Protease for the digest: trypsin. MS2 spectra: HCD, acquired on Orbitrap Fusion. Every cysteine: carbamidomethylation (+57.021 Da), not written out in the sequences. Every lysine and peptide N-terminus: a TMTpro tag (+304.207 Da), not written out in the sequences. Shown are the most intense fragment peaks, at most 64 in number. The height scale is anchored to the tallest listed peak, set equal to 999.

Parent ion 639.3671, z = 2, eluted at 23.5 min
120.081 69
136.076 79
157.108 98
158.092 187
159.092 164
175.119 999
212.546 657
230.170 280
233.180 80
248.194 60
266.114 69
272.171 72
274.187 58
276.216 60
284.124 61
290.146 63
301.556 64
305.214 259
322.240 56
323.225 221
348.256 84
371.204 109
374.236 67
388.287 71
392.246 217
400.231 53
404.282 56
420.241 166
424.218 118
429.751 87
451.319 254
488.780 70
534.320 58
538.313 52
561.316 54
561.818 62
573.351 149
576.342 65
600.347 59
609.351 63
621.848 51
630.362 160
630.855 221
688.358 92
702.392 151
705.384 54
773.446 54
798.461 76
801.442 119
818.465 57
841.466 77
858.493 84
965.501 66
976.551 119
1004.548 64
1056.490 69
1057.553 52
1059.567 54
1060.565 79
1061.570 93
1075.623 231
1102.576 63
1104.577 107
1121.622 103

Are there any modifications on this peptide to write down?
No.

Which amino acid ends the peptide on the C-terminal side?
R, arginine.

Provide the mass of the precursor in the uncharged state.
In daltons, 1276.720, from (m/z − 1.00728) × 2.

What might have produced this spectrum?
DRELWVR - 99%

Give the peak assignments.
y1-H2O: 157.108
y1-NH3: 158.092
immonium W: 159.092
y1: 175.119
y2: 274.187
tag ion: 305.214
a1: 392.246
b1: 420.241
y6²⁺: 429.751
y4: 573.351
b2: 576.342
precursor-H2O²⁺: 630.362
precursor-NH3²⁺: 630.855
b3-NH3: 688.358
y5: 702.392
b3: 705.384
b4-NH3: 801.442
b4: 818.465
y6-NH3: 841.466
y6: 858.493
a5: 976.551
b5: 1004.548

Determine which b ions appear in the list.
b1, b2, b3, b4 and b5.